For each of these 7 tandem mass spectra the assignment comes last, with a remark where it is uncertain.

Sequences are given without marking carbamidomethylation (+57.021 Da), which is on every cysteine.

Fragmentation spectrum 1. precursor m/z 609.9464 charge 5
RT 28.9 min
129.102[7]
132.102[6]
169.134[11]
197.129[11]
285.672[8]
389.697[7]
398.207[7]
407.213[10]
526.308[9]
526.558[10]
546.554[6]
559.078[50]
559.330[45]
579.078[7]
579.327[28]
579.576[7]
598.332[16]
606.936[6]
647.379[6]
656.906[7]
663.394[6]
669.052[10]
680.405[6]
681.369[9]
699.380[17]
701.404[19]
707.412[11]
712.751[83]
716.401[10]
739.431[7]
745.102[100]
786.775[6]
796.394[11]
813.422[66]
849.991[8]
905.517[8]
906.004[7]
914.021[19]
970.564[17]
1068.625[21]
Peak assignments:
- 132.10: y1+
- 656.91: y11++
- 849.99: y14++
- 914.02: y15++
- 970.56: y16++
- 647.38: y16+++
- 680.41: y17+++
- 1068.63: y18++
- 712.75: y18+++
- 745.10: y19+++
- 598.33: b5+
- 699.38: b6+
- 813.42: b7+
- 407.21: b7++
- 681.37: b6-H2O+
- 796.39: b7-NH3+
- 398.21: b7-H2O++
- 169.13: internal-PV-CO
- 197.13: internal-PV
Leading candidate: LQREATNPPVIQEEKPKKKKKAQEDL
Probability correct: 90%

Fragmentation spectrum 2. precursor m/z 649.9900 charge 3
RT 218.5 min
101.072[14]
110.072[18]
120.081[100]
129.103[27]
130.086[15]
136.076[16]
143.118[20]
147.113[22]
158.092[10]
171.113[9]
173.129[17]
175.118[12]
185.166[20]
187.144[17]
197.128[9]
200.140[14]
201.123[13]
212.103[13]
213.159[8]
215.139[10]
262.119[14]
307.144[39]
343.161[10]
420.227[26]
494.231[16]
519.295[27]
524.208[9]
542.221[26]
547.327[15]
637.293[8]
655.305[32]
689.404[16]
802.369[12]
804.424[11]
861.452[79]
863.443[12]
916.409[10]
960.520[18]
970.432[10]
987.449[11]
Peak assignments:
- 147.11: y1+
- 307.14: y2+
- 420.23: y3+
- 519.30: y4+
- 689.40: y6+
- 804.42: y7+
- 861.45: y8+
- 960.52: y9+
- 212.10: b2+
- 542.22: b5+
- 655.31: b6+
- 802.37: b7+
- 916.41: b8+
- 987.45: b9+
- 129.10: y1-H2O+
- 130.09: y1-NH3+
- 524.21: b5-H2O+
- 637.29: b6-H2O+
- 970.43: b9-NH3+
- 143.12: internal-AV-CO
- 171.11: internal-AV
- 185.17: internal-IV-CO
- 213.16: internal-IV
- 262.12: internal-FN
- 343.16: internal-NDL
- 120.08: immonium F
Leading candidate: PNTNDLFNAVGDGIVLCK picked at isotope +1
Probability correct: 90%

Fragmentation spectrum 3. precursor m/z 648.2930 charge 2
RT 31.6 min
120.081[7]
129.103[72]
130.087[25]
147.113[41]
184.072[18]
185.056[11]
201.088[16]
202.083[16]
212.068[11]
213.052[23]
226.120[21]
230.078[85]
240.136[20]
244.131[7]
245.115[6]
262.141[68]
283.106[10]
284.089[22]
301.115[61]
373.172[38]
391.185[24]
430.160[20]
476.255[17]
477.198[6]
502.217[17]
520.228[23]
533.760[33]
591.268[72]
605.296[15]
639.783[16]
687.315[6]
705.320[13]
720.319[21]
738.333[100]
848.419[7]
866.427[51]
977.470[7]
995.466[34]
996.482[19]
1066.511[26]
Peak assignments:
- 147.11: y1+
- 262.14: y2+
- 391.19: y3+
- 520.23: y4+
- 591.27: y5+
- 738.33: y6+
- 866.43: y7+
- 995.47: y8+
- 1066.51: y9+
- 533.76: y9++
- 230.08: b2+
- 301.12: b3+
- 430.16: b4+
- 705.32: b6+
- 129.10: y1-H2O+
- 130.09: y1-NH3+
- 244.13: y2-H2O+
- 245.12: y2-NH3+
- 373.17: y3-H2O+
- 502.22: y4-H2O+
- 720.32: y6-H2O+
- 848.42: y7-H2O+
- 977.47: y8-H2O+
- 212.07: b2-H2O+
- 213.05: b2-NH3+
- 283.11: b3-H2O+
- 284.09: b3-NH3+
- 687.32: b6-H2O+
- 202.08: a2+
- 639.78: p-NH3++
- 201.09: internal-AE
- 476.26: internal-AEKF
- 477.20: internal-FAEE
- 120.08: immonium F
Leading candidate: NDAEKFAEEDK
Probability correct: 99%

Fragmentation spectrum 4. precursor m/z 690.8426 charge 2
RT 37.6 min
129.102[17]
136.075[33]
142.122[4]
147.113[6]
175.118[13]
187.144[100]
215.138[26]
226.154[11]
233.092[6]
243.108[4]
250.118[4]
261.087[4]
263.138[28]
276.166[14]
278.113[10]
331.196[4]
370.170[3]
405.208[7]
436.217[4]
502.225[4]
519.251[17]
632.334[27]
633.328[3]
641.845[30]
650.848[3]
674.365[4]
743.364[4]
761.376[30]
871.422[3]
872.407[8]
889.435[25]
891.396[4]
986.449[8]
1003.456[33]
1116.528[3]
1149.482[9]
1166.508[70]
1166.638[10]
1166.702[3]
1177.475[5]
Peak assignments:
- 175.12: y1+
- 276.17: y2+
- 405.21: y3+
- 519.25: y4+
- 632.33: y5+
- 761.38: y6+
- 889.44: y7+
- 215.14: b2+
- 502.23: y4-NH3+
- 743.36: y6-H2O+
- 871.42: y7-H2O+
- 872.41: y7-NH3+
- 436.22: y7-H2O++
- 986.45: y8-NH3+
- 187.14: a2+
- 243.11: internal-NQ
- 250.12: internal-YN-CO
- 278.11: internal-YN
- 136.08: immonium Y
Leading candidate: TIYNQELNETR
Probability correct: 99%

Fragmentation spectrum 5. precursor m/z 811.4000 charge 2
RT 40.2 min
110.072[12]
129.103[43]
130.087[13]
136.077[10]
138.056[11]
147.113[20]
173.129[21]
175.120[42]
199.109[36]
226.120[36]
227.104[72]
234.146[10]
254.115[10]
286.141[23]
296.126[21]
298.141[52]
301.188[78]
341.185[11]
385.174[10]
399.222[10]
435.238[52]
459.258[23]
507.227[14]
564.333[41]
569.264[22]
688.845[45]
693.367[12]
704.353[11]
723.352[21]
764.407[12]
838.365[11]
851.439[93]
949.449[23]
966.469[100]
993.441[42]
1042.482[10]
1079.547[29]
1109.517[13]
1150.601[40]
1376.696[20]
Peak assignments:
- 147.11: y1+
- 564.33: y4+
- 693.37: y5+
- 764.41: y6+
- 851.44: y7+
- 966.47: y8+
- 1079.55: y9+
- 1150.60: y10+
- 1376.70: y12+
- 688.85: y12++
- 129.10: y1-H2O+
- 130.09: y1-NH3+
- 949.45: y8-NH3+
- 723.35: y13-H2O++
- 286.14: internal-TSP
- 298.14: internal-PEA
- 385.17: internal-SPEA
Leading candidate: GTSPEAIDSAENRFK
Probability correct: 99%

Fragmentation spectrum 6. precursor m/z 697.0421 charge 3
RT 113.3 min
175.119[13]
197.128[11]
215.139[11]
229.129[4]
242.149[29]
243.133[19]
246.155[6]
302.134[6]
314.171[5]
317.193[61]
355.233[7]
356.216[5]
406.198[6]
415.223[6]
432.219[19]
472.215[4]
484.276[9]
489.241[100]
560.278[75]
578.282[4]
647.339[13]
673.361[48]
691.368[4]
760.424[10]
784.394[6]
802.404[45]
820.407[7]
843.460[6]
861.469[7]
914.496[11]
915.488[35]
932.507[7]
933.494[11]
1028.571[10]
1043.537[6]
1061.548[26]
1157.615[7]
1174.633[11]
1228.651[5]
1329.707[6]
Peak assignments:
- 175.12: y1+
- 246.16: y2+
- 317.19: y3+
- 432.22: y4+
- 489.24: y5+
- 560.28: y6+
- 673.36: y7+
- 802.40: y8+
- 915.49: y9+
- 1028.57: y10+
- 1157.62: y11+
- 1228.65: y12+
- 1329.71: y13+
- 242.15: b3+
- 355.23: b4+
- 484.28: b5+
- 647.34: b6+
- 760.42: b7+
- 861.47: b8+
- 932.51: b9+
- 1061.55: b10+
- 1174.63: b11+
- 229.13: y2-NH3+
- 472.22: y5-NH3+
- 784.39: y8-H2O+
- 843.46: b8-H2O+
- 914.50: b9-H2O+
- 1043.54: b10-H2O+
- 691.37: p-NH3+++
- 197.13: internal-LT-H2O
- 215.14: internal-LT
- 243.13: internal-LE
- 302.13: internal-TAE
- 314.17: internal-AEI
- 356.22: internal-EIL
- 406.20: internal-LEY
Leading candidate: AAVLEYLTAEILELAGN[Deamidated]AAR
Probability correct: 99%

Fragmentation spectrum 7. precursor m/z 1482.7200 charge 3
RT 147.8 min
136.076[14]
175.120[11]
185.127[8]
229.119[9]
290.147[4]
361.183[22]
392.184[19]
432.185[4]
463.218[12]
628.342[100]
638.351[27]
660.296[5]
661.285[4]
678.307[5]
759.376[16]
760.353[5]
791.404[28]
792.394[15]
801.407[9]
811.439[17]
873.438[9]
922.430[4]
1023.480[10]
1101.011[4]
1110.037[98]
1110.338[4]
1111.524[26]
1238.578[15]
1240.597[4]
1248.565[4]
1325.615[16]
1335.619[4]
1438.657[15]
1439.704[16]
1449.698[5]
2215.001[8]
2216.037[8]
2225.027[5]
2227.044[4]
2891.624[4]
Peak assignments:
- 175.12: y1+
- 290.15: y2+
- 361.18: y3+
- 628.34: y6+
- 791.40: y7+
- 922.43: y8+
- 1023.48: y9+
- 1238.58: y12+
- 1325.62: y13+
- 392.18: internal-DLY
- 463.22: internal-DLYA
- 136.08: immonium Y
Leading candidate: [Carbamyl]-IHETTFNSIMKCDVDIRKDLYANTVLSGGTTMYPGIADR
Probability correct: 60%

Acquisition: Sample from Homo sapiens. Method used for fragmentation: HCD.